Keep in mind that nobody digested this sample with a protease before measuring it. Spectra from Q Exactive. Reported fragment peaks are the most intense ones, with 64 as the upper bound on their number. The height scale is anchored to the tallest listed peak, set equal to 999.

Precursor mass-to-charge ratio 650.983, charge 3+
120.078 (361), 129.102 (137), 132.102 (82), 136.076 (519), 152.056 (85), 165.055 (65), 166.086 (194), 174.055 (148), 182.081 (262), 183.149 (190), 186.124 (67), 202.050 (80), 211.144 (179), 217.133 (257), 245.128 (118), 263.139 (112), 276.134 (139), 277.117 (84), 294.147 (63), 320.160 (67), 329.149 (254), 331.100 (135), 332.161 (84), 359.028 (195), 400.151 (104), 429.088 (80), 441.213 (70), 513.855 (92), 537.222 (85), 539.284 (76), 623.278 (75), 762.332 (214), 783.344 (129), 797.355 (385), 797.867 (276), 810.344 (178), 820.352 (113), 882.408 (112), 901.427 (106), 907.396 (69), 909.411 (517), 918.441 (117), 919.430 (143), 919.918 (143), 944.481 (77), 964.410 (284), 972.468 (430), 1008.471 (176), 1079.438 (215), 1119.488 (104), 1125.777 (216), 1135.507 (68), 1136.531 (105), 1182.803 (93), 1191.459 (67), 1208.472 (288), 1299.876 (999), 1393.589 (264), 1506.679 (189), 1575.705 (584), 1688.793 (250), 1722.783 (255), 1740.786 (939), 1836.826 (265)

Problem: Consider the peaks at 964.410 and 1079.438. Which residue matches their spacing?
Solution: A difference of 115.028 is observed; it matches aspartate (D), residue mass 115.027.

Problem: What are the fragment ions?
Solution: y1 (166.086) | y2 (263.139) | y3 (320.160) | y8 (820.352) | y9 (907.396) | y10 (964.410) | y11 (1079.438) | y12 (1208.472) | y14 (1393.589) | y15 (1506.679) | y16++ (797.355) | y17 (1740.786) | y18++ (919.430) | b2 (211.144) | b17 (1688.793) | y2-H2O (245.128) | y12-NH3 (1191.459) | y16-H2O (1575.705) | y17-H2O (1722.783) | a2 (183.149) | int. GK (186.124) | int. PFS (332.161) | imm. F (120.078)

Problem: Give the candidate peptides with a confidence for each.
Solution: LPFSLGKEDGSGDRGDGPF
Probability: 0.99

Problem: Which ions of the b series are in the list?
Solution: b2 and b17.

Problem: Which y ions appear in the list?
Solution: y1, y2, y3, y8, y9, y10, y11, y12, y14, y15, y16, y17 and y18.

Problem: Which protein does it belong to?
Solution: X-ray repair cross-complementing protein 5 (XRCC5, P13010), residues 165 to 183.

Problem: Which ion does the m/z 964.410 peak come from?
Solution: mz=964.410; ion=y10; description=the last 10 residues (GSGDRGDGPF), charge 1+